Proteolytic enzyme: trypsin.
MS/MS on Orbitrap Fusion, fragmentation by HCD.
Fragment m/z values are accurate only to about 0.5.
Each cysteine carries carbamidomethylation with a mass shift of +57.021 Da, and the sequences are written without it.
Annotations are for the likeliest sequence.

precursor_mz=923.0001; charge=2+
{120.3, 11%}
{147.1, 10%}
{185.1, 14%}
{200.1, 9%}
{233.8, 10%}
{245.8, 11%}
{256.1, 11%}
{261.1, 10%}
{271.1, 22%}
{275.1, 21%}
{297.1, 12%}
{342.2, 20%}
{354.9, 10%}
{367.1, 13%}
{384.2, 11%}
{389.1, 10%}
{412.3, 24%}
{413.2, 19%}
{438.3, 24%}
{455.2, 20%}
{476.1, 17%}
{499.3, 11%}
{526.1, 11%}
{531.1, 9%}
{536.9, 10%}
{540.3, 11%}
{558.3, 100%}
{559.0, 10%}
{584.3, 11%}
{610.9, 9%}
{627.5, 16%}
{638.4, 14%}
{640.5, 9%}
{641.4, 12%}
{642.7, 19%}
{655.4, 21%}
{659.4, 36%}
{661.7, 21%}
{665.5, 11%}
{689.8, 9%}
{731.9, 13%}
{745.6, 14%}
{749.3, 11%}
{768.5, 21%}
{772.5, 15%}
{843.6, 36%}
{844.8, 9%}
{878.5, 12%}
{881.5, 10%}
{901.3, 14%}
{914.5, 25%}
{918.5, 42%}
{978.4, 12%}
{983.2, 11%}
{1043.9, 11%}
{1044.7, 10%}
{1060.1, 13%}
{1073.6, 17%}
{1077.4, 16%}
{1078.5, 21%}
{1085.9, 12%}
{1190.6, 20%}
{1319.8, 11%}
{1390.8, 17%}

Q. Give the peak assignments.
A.
147.1 → y1 +K
275.1 → y2 +Q
558.3 → y4 +PW
659.4 → y5 +T
772.5 → y6 +L
843.6 → y7 +A
1077.4 → y9 +YA
1190.6 → y10 +I
1319.8 → y11 +E
1390.8 → y12 +A
271.1 → b3 +AAQ
342.2 → b4 +A
455.2 → b5 +L
526.1 → b6 +A
655.4 → b7 +E
768.5 → b8 +I
1073.6 → b11 +YAA
540.3 → y4-H2O
641.4 → y5-H2O
438.3 → b5-NH3
638.4 → b7-NH3
627.5 → a7
844.8 → y7 isotope

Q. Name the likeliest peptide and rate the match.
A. AAQALAEIYAALTPWQK, 0.99

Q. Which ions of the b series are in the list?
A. b3, b4, b5, b6, b7, b8 and b11.

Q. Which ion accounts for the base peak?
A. m/z 558.3 represents y4, namely the last 4 residues (PWQK), charge 1+.

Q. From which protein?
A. Acetyl-coenzyme A carboxylase carboxyl transferase subunit alpha (accA, A0A1S1P006), residues 47 to 63.

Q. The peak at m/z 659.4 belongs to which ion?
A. m/z 659.4 = y5; the last 5 residues (TPWQK), charge 1+.